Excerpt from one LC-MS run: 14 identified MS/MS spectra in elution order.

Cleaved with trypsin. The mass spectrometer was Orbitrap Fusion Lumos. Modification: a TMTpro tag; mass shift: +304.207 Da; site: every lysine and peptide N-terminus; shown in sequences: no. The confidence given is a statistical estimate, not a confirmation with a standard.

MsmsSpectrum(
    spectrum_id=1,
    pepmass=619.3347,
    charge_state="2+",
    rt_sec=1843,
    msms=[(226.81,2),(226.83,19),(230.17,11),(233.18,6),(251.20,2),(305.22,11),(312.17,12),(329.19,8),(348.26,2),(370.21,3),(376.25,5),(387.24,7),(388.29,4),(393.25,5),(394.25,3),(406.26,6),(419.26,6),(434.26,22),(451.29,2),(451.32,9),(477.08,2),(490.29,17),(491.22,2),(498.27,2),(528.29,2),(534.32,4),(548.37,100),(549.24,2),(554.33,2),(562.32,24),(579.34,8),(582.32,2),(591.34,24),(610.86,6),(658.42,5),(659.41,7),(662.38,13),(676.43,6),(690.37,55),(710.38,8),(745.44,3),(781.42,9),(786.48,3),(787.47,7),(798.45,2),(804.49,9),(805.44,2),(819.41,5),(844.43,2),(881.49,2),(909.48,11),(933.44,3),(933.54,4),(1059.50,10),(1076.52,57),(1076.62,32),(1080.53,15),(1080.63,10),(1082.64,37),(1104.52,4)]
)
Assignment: NYGAAQPGR
Estimated confidence: 90%
Modifications: only the fixed ones
Precursor error: +1.0 ppm
Bonds covered: 5 of 8
Fragment matches: 305.22: whole tag | 312.17: y3-NH3 | 329.19: y3 | 419.26: b1 | 528.29: y5 | 554.33: a2 | 582.32: b2 | 710.38: b4 | 781.42: b5 | 819.41: y8 | 909.48: b6

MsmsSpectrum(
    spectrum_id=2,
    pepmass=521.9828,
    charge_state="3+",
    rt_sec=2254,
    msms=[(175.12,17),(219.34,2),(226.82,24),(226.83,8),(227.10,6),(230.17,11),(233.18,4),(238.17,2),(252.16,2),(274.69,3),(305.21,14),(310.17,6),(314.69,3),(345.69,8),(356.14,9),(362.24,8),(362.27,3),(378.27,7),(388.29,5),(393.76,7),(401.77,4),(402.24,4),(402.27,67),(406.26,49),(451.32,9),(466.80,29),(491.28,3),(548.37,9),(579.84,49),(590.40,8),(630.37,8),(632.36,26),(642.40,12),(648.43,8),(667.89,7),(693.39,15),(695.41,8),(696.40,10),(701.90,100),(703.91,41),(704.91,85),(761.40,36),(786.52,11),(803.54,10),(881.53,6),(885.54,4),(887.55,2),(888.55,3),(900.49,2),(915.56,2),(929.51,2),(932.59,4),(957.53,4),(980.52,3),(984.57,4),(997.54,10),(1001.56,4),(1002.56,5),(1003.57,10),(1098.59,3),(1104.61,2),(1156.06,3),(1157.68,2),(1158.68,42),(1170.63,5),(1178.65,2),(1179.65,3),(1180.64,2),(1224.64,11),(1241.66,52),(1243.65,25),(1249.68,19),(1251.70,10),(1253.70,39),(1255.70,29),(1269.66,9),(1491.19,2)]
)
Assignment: TPEEPVKR
Estimated confidence: 99%
Modifications: only the fixed ones
Precursor error: -0.7 ppm
Bonds covered: 5 of 7
Fragment matches: 175.12: y1 | 305.21: whole tag | 356.14: int PEE | 378.27: a1 | 393.76: y4-NH3²⁺ | 402.27: y4²⁺ | 406.26: b1 | 466.80: y5²⁺ | 579.84: y7²⁺ | 590.40: y2-NH3 | 632.36: b3 | 695.41: b7²⁺ | 761.40: b4 | 786.52: y4-NH3 | 803.54: y4 | 915.56: y5-NH3 | 932.59: y5 | 957.53: b6 | 984.57: int PEEPVK | 1158.68: y7

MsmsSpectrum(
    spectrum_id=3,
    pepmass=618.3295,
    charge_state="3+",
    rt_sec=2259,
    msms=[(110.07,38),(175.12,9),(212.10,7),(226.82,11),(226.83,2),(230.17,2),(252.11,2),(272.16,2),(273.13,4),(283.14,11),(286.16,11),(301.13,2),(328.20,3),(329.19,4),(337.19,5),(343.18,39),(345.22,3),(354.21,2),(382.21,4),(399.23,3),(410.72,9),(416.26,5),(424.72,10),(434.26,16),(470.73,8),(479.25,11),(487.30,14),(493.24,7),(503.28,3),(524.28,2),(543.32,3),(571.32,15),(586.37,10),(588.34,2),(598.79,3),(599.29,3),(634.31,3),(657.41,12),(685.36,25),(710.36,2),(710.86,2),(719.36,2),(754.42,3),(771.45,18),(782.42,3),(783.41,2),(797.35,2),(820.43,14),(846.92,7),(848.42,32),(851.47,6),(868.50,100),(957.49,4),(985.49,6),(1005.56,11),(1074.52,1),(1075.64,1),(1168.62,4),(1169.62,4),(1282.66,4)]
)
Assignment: EHNYHPNAVAAGLR
Estimated confidence: 99%
Modifications: only the fixed ones
Precursor error: +0.1 ppm
Bonds covered: 12 of 13
Fragment matches: 110.07: Imm-H | 175.12: y1 | 212.10: int PN | 252.11: int HN | 273.13: int YH-CO | 283.14: int PNA | 286.16: b2²⁺ | 301.13: int YH | 328.20: y3-NH3 | 343.18: b3²⁺ | 345.22: y3 | 382.21: int PNAV | 399.23: y4-NH3 | 416.26: y4 | 424.72: b4²⁺ | 434.26: b1 | 487.30: y5 | 493.24: b5²⁺ | 503.28: y10²⁺ | 524.28: int PNAVAA | 543.32: a2 | 571.32: b2 | 586.37: y6 | 598.79: b7²⁺ | 599.29: b7²⁺ iso1 | 634.31: b8²⁺ | 657.41: y7 | 685.36: b3 | 710.36: y13²⁺ | 710.86: y13²⁺ iso1 | 719.36: b10²⁺ | 754.42: y8-NH3 | 771.45: y8 | 820.43: a4 | 848.42: b4 | 851.47: y9-NH3 | 868.50: y9 | 957.49: a5 | 985.49: b5 | 1005.56: y10 | 1168.62: y11 | 1169.62: y11 iso1 | 1282.66: y12

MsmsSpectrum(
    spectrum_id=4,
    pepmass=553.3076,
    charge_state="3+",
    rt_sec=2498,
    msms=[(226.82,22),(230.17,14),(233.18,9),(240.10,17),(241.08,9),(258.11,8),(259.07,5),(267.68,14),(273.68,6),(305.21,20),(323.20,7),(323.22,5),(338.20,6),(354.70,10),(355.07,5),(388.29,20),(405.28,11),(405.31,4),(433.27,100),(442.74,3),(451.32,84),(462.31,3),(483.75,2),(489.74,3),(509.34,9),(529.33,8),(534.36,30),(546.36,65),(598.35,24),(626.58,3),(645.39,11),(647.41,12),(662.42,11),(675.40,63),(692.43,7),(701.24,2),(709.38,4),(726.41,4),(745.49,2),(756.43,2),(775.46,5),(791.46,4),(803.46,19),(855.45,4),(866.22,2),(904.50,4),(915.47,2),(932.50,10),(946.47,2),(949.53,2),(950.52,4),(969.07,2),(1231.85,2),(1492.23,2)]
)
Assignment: QLEQEQM(+15.99)K
Estimated confidence: 99%
Modifications: oxidation on M7
Precursor error: +0.5 ppm
Bonds covered: 7 of 7
Fragment matches: 240.10: int EQ-H2O | 258.11: int EQ | 305.21: whole tag | 405.28: a1 | 433.27: b1 | 451.32: y1 | 483.75: y5-NH3²⁺ | 529.33: b2-NH3 | 534.36: y2-CH4SO | 546.36: b2 | 598.35: y2 | 647.41: a3 | 662.42: y3-CH4SO | 675.40: b3 | 709.38: y3-NH3 | 726.41: y3 | 775.46: a4 | 791.46: y4-CH4SO | 803.46: b4 | 855.45: y4 | 904.50: a5 | 915.47: b5-NH3 | 932.50: b5

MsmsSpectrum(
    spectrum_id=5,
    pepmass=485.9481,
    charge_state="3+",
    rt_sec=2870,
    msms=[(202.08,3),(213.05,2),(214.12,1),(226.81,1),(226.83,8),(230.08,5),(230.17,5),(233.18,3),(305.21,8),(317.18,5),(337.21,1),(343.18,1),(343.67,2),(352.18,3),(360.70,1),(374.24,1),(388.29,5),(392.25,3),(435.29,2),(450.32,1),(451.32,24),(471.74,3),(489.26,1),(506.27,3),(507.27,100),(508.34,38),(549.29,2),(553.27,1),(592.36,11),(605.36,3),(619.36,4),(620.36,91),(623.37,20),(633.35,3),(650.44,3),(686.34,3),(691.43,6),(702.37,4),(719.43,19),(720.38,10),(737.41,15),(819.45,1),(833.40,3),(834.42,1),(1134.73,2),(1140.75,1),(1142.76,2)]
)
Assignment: SDLVNDGK
Estimated confidence: 99%
Modifications: only the fixed ones
Precursor error: -0.1 ppm
Bonds covered: 7 of 7
Fragment matches: 202.08: int ND-CO | 214.12: int VN | 230.08: int ND | 305.21: whole tag | 360.70: y4-NH3²⁺ | 392.25: b1 | 451.32: y1 | 489.26: b2-H2O | 507.27: b2 | 508.34: y2 | 592.36: a3 | 605.36: y3-H2O | 620.36: b3 | 623.37: y3 | 691.43: a4 | 719.43: b4 | 737.41: y4 | 819.45: y5-NH3

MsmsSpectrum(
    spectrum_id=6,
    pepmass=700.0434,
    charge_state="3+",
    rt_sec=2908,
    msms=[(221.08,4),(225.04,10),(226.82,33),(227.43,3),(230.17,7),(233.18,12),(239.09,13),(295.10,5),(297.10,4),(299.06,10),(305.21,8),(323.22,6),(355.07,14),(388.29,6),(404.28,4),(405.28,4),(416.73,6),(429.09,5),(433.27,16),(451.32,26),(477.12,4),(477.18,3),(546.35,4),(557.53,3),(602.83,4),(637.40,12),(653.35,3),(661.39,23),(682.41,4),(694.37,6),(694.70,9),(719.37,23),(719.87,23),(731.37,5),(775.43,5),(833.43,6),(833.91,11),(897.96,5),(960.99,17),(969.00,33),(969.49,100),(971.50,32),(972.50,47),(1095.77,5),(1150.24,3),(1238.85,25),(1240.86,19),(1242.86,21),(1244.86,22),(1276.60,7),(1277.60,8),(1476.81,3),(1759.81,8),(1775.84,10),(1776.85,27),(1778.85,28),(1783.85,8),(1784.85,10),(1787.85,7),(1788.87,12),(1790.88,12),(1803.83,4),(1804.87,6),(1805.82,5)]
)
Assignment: QLDNGQSREEWK
Estimated confidence: 99%
Modifications: only the fixed ones
Precursor error: -0.8 ppm
Bonds covered: 6 of 11
Fragment matches: 305.21: whole tag | 405.28: a1 | 433.27: b1 | 451.32: y1 | 546.35: b2 | 637.40: y2 | 653.35: y8-H2O²⁺ | 661.39: b3 | 694.37: precursor-NH3³⁺ | 719.37: y9²⁺ | 719.87: y9²⁺ iso1 | 731.37: b10²⁺ | 775.43: b4 | 833.43: y11²⁺

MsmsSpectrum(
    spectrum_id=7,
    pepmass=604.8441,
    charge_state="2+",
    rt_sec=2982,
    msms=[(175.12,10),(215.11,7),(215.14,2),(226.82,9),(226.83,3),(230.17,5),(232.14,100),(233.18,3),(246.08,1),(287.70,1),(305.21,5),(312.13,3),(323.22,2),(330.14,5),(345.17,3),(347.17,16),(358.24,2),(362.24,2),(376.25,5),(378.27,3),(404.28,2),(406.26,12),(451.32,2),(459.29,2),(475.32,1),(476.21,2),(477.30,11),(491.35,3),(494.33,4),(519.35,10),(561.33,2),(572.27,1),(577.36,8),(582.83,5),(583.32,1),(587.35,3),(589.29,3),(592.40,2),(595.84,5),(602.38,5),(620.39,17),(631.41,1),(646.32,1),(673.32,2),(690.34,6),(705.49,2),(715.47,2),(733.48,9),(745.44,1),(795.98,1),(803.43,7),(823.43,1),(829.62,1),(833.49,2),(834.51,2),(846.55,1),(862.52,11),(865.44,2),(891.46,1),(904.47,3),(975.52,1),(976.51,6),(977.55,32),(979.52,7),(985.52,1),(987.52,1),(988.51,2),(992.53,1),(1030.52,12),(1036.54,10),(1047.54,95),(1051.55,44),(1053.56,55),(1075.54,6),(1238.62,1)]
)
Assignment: TITLEDGR
Estimated confidence: 99%
Modifications: only the fixed ones
Precursor error: +0.3 ppm
Bonds covered: 7 of 7
Fragment matches: 175.12: y1 | 215.11: y2-NH3 | 215.14: int IT | 232.14: y2 | 305.21: whole tag | 330.14: y3-NH3 | 347.17: y3 | 378.27: a1 | 406.26: b1 | 476.21: y4 | 491.35: a2 | 519.35: b2 | 572.27: y5-NH3 | 589.29: y5 | 592.40: a3 | 595.84: precursor-H2O²⁺ | 602.38: b3-H2O | 620.39: b3 | 673.32: y6-NH3 | 690.34: y6 | 705.49: a4 | 715.47: b4-H2O | 733.48: b4 | 803.43: y7 | 862.52: b5 | 977.55: b6

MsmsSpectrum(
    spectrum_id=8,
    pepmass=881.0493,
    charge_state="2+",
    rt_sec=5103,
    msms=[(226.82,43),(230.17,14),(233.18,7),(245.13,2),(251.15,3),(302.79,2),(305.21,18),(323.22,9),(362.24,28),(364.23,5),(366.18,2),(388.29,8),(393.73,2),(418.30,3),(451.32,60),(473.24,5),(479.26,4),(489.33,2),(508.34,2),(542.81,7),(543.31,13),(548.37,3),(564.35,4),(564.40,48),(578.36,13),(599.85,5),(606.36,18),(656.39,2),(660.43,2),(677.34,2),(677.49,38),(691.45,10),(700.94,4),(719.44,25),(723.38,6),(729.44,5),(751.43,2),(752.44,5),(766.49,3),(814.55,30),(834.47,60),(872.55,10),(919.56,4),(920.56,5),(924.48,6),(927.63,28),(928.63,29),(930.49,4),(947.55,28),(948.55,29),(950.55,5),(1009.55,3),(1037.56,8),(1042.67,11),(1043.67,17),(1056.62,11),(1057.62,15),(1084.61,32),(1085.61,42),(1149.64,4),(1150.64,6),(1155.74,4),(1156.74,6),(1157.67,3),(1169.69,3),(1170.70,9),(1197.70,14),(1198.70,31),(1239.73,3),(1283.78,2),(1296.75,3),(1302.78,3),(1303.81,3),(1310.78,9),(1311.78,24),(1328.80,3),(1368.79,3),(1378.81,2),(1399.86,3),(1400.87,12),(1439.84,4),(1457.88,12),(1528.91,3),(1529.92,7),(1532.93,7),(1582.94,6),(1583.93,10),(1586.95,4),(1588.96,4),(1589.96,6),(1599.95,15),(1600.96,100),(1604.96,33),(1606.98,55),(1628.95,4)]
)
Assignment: GPFIDLHLLK
Estimated confidence: 99%
Modifications: only the fixed ones
Precursor error: -0.3 ppm
Bonds covered: 8 of 9
Fragment matches: 305.21: whole tag | 362.24: b1 | 364.23: int LHL | 366.18: int DLH | 451.32: y1 | 473.24: int PFID | 479.26: int IDLH | 542.81: b7²⁺ | 564.40: y2 | 578.36: a3 | 606.36: b3 | 677.49: y3 | 691.45: a4 | 719.44: b4 | 723.38: int PFIDLH | 814.55: y4 | 834.47: b5 | 919.56: a6 | 920.56: a6 iso1 | 927.63: y5 | 928.63: y5 iso1 | 947.55: b6 | 948.55: b6 iso1 | 1042.67: y6 | 1056.62: a7 | 1084.61: b7 | 1085.61: b7 iso1 | 1155.74: y7 | 1197.70: b8 | 1310.78: b9 | 1399.86: y9

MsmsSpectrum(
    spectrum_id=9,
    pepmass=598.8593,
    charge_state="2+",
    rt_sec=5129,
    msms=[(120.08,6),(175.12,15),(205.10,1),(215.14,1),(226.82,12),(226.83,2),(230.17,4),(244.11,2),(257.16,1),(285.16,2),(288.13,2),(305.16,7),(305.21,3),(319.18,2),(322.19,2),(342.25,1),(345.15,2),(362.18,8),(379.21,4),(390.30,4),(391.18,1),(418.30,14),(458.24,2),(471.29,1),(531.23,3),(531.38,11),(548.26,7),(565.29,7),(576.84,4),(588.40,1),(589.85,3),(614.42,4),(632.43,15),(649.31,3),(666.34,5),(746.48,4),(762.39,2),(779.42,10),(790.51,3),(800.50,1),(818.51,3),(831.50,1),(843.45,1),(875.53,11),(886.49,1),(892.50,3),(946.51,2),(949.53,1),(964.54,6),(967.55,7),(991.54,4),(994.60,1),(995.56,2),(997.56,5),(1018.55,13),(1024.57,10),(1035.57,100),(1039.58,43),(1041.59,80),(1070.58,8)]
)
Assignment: LLTWGFR
Estimated confidence: 99%
Modifications: only the fixed ones
Precursor error: +0.2 ppm
Bonds covered: 6 of 6
Fragment matches: 120.08: Imm-F | 175.12: y1 | 305.16: y2-NH3 | 305.21: whole tag | 322.19: y2 | 345.15: int TWG | 362.18: y3-NH3 | 379.21: y3 | 390.30: a1 | 391.18: int WGF | 418.30: b1 | 458.24: int LTWG | 531.38: b2 | 548.26: y4-NH3 | 565.29: y4 | 589.85: precursor-H2O²⁺ | 614.42: b3-H2O | 632.43: b3 | 649.31: y5-NH3 | 666.34: y5 | 762.39: y6-NH3 | 779.42: y6 | 790.51: a4 | 800.50: b4-H2O | 818.51: b4 | 875.53: b5

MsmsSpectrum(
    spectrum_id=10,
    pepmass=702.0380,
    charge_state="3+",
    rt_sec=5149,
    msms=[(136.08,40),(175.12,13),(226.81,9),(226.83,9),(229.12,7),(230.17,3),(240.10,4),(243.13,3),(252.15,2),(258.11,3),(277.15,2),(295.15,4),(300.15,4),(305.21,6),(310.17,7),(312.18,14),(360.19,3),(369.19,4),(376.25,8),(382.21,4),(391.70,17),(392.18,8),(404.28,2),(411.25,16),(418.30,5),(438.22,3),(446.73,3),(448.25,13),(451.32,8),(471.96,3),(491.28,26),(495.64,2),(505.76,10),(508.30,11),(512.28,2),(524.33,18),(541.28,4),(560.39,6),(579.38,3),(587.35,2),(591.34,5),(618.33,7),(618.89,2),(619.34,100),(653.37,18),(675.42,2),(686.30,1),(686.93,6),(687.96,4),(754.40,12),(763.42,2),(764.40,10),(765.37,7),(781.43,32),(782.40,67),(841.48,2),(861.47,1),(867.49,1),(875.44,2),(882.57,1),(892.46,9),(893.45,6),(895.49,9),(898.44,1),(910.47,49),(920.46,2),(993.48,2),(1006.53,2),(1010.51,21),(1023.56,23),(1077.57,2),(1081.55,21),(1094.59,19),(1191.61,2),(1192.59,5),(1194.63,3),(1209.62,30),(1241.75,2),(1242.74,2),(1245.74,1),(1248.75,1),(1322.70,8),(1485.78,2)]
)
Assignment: ADQYLDALEQEIVHR
Estimated confidence: 99%
Modifications: only the fixed ones
Precursor error: +0.0 ppm
Bonds covered: 14 of 14
Fragment matches: 136.08: Imm-Y | 175.12: y1 | 229.12: int LD | 240.10: int EQ-H2O | 243.13: int LE | 258.11: int EQ | 277.15: int YL | 295.15: y2-NH3 | 300.15: int LDA | 305.21: whole tag | 312.18: y2 | 376.25: b1 | 382.21: y6-H2O²⁺ | 392.18: int YLD | 411.25: y3 | 446.73: y7-H2O²⁺ | 491.28: b2 | 512.28: y8²⁺ | 524.33: y4 | 591.34: a3 | 619.34: b3 | 653.37: y5 | 754.40: a4 | 763.42: y6-H2O | 765.37: b4-NH3 | 781.43: y6 | 782.40: b4 | 867.49: a5 | 892.46: y7-H2O | 893.45: y7-NH3 | 895.49: b5 | 910.47: y7 | 993.48: b6-NH3 | 1006.53: y8-NH3 | 1010.51: b6 | 1023.56: y8 | 1077.57: y9-NH3 | 1081.55: b7 | 1094.59: y9 | 1191.61: y10-H2O | 1192.59: y10-NH3 | 1194.63: b8 | 1209.62: y10 | 1322.70: y11 | 1485.78: y12

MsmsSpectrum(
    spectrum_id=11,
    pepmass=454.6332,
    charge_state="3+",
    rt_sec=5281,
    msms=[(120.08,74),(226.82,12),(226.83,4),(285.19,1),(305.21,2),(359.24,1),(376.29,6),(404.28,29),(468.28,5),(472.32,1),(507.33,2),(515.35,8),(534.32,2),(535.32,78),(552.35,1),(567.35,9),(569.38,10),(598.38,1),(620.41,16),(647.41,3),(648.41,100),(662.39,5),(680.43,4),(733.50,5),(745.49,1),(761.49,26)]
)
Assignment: YVILPLALR
Estimated confidence: 90%
Modifications: only the fixed ones
Precursor error: +0.8 ppm
Bonds covered: 6 of 8
Fragment matches: 285.19: y5²⁺ | 305.21: whole tag | 359.24: y3 | 468.28: b1 | 472.32: y4 | 552.35: y5-NH3 | 567.35: b2 | 569.38: y5 | 680.43: b3

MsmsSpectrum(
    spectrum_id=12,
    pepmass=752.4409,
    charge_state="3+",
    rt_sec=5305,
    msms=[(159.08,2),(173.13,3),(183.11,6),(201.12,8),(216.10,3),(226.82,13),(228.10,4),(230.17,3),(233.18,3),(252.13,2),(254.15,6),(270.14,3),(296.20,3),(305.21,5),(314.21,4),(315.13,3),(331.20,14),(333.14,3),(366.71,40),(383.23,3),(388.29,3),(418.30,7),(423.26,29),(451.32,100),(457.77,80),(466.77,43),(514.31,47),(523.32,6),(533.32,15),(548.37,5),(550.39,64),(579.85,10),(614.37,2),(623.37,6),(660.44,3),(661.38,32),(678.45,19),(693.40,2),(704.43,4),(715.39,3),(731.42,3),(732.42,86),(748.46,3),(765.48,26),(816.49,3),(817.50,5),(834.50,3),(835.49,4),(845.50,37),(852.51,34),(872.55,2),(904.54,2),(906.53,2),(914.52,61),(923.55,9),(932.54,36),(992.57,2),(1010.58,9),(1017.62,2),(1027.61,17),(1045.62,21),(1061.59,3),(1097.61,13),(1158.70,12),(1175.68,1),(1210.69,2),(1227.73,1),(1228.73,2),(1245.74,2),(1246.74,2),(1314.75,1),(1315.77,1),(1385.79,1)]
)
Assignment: LDQAISLLSSASSQVK
Estimated confidence: 99%
Modifications: only the fixed ones
Precursor error: -0.9 ppm
Bonds covered: 15 of 15
Fragment matches: 159.08: int SA | 173.13: int IS-CO | 183.11: int IS-H2O | 201.12: int IS | 216.10: int SQ | 296.20: int ISL-H2O | 305.21: whole tag | 314.21: int ISL | 315.13: int DQA | 333.14: int SSAS | 418.30: b1 | 451.32: y1 | 533.32: b2 | 550.39: y2 | 661.38: b3 | 678.45: y3 | 704.43: a4 | 715.39: b4-NH3 | 732.42: b4 | 748.46: y4-NH3 | 765.48: y4 | 817.50: a5 | 834.50: y5-H2O | 835.49: y5-NH3 | 845.50: b5 | 852.51: y5 | 904.54: a6 | 914.52: b6-H2O | 923.55: y6 | 932.54: b6 | 992.57: y7-H2O | 1010.58: y7 | 1017.62: a7 | 1027.61: b7-H2O | 1045.62: b7 | 1097.61: y8 | 1158.70: b8 | 1210.69: y9 | 1227.73: b9-H2O | 1228.73: b9-H2O iso1 | 1245.74: b9 | 1246.74: b9 iso1 | 1314.75: b10-H2O | 1385.79: b11-H2O

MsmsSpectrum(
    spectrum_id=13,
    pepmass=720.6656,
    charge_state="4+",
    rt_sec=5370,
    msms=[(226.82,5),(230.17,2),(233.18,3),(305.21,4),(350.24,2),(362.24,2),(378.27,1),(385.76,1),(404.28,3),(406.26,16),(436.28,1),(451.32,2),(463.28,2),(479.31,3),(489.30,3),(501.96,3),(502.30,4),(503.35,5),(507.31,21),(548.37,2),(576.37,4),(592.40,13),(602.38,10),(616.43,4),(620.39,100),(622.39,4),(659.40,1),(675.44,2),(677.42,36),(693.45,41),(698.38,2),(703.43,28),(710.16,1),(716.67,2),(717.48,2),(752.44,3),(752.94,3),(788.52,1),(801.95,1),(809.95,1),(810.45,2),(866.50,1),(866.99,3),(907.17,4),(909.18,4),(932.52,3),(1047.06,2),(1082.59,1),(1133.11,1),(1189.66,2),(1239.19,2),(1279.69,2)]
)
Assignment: VVITATQMLDSMIKNPRPTR
Estimated confidence: 90%
Modifications: only the fixed ones
Precursor error: -1.7 ppm
Bonds covered: 8 of 19
Fragment matches: 305.21: whole tag | 404.28: b1 | 501.96: y10³⁺ | 502.30: y10³⁺ iso1 | 503.35: b2 | 616.43: b3 | 717.48: b4 | 752.44: y10²⁺ | 752.94: y10²⁺ iso1 | 788.52: b5 | 809.95: y11²⁺ | 810.45: y11²⁺ iso1 | 866.50: y12²⁺

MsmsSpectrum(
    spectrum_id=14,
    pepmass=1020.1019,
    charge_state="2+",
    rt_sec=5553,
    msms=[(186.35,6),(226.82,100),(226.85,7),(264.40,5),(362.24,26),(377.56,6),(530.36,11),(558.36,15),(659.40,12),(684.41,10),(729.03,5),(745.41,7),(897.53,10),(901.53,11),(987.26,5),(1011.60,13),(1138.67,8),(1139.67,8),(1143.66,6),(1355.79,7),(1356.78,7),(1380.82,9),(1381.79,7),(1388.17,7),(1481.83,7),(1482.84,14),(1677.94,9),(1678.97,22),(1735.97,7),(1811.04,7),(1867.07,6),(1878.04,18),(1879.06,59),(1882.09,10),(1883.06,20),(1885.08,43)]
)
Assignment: GPVTLEQLAAAPWILR
Estimated confidence: 90%
Modifications: only the fixed ones
Precursor error: -0.4 ppm
Bonds covered: 6 of 15
Fragment matches: 362.24: b1 | 530.36: a3 | 558.36: b3 | 659.40: b4 | 684.41: y5 | 897.53: y8 | 901.53: b6 | 1011.60: precursor-NH3²⁺ | 1138.67: y10 | 1139.67: y10 iso1 | 1355.79: b11 | 1380.82: y12 | 1481.83: y13 | 1677.94: y15